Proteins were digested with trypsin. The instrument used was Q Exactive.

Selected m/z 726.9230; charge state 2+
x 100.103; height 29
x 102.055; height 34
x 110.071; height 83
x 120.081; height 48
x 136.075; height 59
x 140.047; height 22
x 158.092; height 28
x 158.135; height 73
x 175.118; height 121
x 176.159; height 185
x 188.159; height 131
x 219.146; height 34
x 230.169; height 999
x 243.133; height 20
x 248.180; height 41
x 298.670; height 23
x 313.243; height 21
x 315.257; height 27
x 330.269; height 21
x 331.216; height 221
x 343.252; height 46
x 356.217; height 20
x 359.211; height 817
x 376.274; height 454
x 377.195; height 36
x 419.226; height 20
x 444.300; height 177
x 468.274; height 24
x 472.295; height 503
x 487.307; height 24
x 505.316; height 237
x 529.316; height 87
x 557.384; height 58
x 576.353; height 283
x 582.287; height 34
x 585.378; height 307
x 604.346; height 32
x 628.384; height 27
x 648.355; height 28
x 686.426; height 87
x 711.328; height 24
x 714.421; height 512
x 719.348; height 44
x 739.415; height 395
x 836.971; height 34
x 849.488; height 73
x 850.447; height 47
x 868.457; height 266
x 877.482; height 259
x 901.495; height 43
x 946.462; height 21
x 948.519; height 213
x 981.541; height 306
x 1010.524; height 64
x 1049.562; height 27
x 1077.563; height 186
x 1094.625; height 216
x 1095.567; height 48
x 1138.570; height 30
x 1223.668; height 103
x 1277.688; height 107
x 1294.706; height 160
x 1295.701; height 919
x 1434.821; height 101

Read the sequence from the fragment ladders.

Neutral mass 1451.831 Da (precursor m/z 726.9230, 2+).

y ions in order from the C-terminus, measured from water plus a proton (19.018):
y1 376.274: +357.256 = K(+229.16)
y2 505.316: +129.042 = E
y3 576.353: +71.037 = A
y4 739.415: +163.062 = Y
y5 868.457: +129.042 = E
y6 981.541: +113.084 = L/I
y7 1094.625: +113.084 = L/I
Mass difference, last y ion to MH+: 358.21 = E with the terminal +229.16

b-ion series, N-terminus onward, starting at 1.007 (a proton):
b1 359.211: +358.204 = E with the terminal +229.16
b2 472.295: +113.084 = L/I
b3 585.378: +113.083 = L/I
b4 714.421: +129.043 = E
b5 877.482: +163.061 = Y
b6 948.519: +71.037 = A
b7 1077.563: +129.044 = E
Going from the last b ion to the whole peptide (MH+ minus water): 357.27 = K(+229.16)

Assigned peptide [TMT6plex]-EILEYAEK[TMT6plex], theoretical mass 1451.828 Da. Note that the steps do not separate L from I.

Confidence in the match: 0.99
Assignments:
230.169 → whole tag
359.211 → b1
714.421 → b4
472.295 → b2
376.274 → y1
739.415 → y4
585.378 → b3
981.541 → y6
576.353 → y3
868.457 → y5
877.482 → b5
505.316 → y2
331.216 → a1
1094.625 → y7
948.519 → b6
1077.563 → b7
444.300 → a2
686.426 → a4
849.488 → a5
136.075 → immonium Y
557.384 → a3
850.447 → y5-H2O
102.055 → immonium E
1049.562 → a7
487.307 → y2-H2O
356.217 → internal ILE
243.133 → internal LE